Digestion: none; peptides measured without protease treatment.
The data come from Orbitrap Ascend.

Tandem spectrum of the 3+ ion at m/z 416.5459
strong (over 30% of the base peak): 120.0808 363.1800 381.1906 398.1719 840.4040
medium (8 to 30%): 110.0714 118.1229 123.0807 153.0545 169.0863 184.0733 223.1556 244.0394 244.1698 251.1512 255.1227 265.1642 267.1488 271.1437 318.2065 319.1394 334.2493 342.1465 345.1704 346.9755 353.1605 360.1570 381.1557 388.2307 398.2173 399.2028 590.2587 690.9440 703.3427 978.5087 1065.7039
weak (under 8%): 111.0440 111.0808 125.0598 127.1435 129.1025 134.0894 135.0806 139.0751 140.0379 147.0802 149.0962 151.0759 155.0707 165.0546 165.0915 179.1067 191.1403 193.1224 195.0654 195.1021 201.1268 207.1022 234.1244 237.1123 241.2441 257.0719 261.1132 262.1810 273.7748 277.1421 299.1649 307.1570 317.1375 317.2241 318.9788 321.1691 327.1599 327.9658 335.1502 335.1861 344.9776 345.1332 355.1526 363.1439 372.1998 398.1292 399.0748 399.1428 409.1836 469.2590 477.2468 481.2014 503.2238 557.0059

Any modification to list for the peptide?
Negative.

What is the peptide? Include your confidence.
* FFLHLSPSHY (confidence 0.99)

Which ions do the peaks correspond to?
m/z 319.1394: y2
m/z 503.2238: y4
m/z 590.2587: y5
m/z 703.3427: y6
m/z 840.4040: y7
m/z 477.2468: y8^2+
m/z 267.1488: a2
m/z 398.2173: int. FLH
m/z 409.1836: int. SPSH
m/z 110.0714: imm. H
m/z 120.0808: imm. F

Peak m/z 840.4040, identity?
m/z 840.4040 corresponds to y7, i.e. the last 7 residues (HLSPSHY), charge 1+.

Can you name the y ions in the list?
y2, y4, y5, y6, y7 and y8.

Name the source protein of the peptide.
ER membrane protein complex subunit 1 (EMC1, Q8N766), residues 291 to 300.

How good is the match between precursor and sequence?
m/z calculated: 416.5451. Resulting error: +1.9 ppm.